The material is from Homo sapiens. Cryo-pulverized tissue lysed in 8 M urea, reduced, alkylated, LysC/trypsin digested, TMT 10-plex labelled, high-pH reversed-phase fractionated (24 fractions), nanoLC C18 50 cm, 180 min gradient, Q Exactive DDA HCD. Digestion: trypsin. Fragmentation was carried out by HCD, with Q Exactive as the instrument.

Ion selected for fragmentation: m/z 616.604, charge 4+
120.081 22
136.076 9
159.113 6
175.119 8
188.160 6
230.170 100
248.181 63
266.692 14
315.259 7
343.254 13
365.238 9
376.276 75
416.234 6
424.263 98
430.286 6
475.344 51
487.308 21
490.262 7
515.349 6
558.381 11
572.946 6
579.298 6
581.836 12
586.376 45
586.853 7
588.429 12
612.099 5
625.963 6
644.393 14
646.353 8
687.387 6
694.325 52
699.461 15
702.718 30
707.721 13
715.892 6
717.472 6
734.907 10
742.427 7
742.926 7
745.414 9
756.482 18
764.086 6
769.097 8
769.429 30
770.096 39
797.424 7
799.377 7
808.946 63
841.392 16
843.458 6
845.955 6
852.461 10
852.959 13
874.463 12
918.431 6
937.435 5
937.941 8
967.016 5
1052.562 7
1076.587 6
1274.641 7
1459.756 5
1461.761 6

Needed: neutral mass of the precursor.
From (m/z − 1.00728) × 4 we get 2462.387 Da.

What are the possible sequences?
(tmt)-ISGVIGPYRETVDSVERK(tmt)
Certainty: firm
Lower-ranked matches: none close

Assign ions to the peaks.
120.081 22 unknown
136.076 9 imm. Y
159.113 6 unknown
175.119 8 unknown
188.160 6 unknown
230.170 100 whole tag
248.181 63 unknown
266.692 14 y2 2+
315.259 7 a1
343.254 13 b1
365.238 9 unknown
376.276 75 y1
416.234 6 unknown
424.263 98 y5 2+
430.286 6 b2
475.344 51 unknown
487.308 21 b3
490.262 7 unknown
515.349 6 y2-NH3
558.381 11 a4
572.946 6 unknown
579.298 6 unknown
581.836 12 y8 2+
586.376 45 b4
586.853 7 b9 2+
588.429 12 unknown
612.099 5 parent-H2O 4+
625.963 6 unknown
644.393 14 y3-NH3
646.353 8 y9 2+
687.387 6 unknown
694.325 52 unknown
699.461 15 b5
702.718 30 unknown
707.721 13 y17 3+
715.892 6 y10-NH3 2+
717.472 6 unknown
734.907 10 unknown
742.427 7 b12-H2O 2+
742.926 7 b12-NH3 2+
745.414 9 unknown
756.482 18 b6
764.086 6 unknown
769.097 8 unknown
769.429 30 unknown
770.096 39 unknown
797.424 7 y11-NH3 2+
799.377 7 unknown
808.946 63 b13 2+
841.392 16 unknown
843.458 6 b14-H2O 2+
845.955 6 y12-NH3 2+
852.461 10 b14 2+
852.959 13 b14 2+ M+1
874.463 12 y13-NH3 2+
918.431 6 unknown
937.435 5 unknown
937.941 8 unknown
967.016 5 unknown
1052.562 7 y17-NH3 2+
1076.587 6 unknown
1274.641 7 unknown
1459.756 5 unknown
1461.761 6 unknown

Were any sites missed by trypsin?
Missed cleavages: 2; C-terminal to R9 and R17.

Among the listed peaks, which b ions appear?
b1, b2, b3, b4, b5, b6, b9, b13 and b14.

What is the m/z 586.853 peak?
Peak m/z 586.853 -> b9 2+: the first 9 residues (ISGVIGPYR), charge 2+.